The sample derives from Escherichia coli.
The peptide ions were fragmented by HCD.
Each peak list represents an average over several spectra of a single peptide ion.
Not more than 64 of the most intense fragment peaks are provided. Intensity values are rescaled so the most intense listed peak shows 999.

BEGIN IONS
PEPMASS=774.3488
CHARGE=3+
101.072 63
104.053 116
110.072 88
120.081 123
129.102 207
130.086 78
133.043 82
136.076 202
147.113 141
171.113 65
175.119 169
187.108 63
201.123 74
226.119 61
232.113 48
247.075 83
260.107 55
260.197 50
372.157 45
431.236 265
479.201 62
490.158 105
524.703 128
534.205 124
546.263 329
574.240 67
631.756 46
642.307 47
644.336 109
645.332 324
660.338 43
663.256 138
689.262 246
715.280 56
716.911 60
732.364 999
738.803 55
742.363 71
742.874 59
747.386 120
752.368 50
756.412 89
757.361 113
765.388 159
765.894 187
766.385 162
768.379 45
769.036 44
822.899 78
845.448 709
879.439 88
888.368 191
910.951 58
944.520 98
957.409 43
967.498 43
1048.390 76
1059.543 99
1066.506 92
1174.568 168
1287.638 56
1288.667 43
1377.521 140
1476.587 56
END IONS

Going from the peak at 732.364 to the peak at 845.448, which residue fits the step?
The spacing of 113.084 matches leucine or isoleucine (L/I), whose residue mass is 113.084.

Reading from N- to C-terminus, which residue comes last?
It is arginine (R).

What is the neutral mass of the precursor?
2320.025 Da, where the mass equals 3 times (m/z − 1.00728).

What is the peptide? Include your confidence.
- MDMREPQC[Carbamidomethyl]VDDVLSVDANAR 99%

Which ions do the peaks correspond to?
101.07 -> imm. Q | 104.05 -> imm. M | 133.04 -> imm. C(cam) | 175.12 -> y1 | 187.11 -> int. SV | 201.12 -> int. LS | 226.12 -> int. PQ | 232.11 -> int. C[Carbamidomethyl]V-CO | 247.08 -> b2 | 260.11 -> int. C[Carbamidomethyl]V | 372.16 -> int. DANA | 431.24 -> y4 | 490.16 -> int. C[Carbamidomethyl]VDD | 524.70 -> b8(2+) | 546.26 -> y5 | 574.24 -> b9(2+) | 631.76 -> b10(2+) | 645.33 -> y6 | 663.26 -> b5 | 689.26 -> b11(2+) | 715.28 -> int. PQC[Carbamidomethyl]VDD | 732.36 -> y7 | 738.80 -> b12(2+) | 845.45 -> y8 | 888.37 -> b7 | 944.52 -> y9 | 1048.39 -> b8 | 1059.54 -> y10 | 1174.57 -> y11 | 1377.52 -> b11 | 1476.59 -> b12

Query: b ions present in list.
b2, b5, b7, b8, b9, b10, b11 and b12.

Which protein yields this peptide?
1-deoxy-D-xylulose 5-phosphate reductoisomerase (dxr, P45568), residues 367 to 386.

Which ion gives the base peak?
The identity of the m/z 732.364 peak is y7: the last 7 residues (SVDANAR), charge 1+.

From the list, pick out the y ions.
y1, y4, y5, y6, y7, y8, y9, y10 and y11.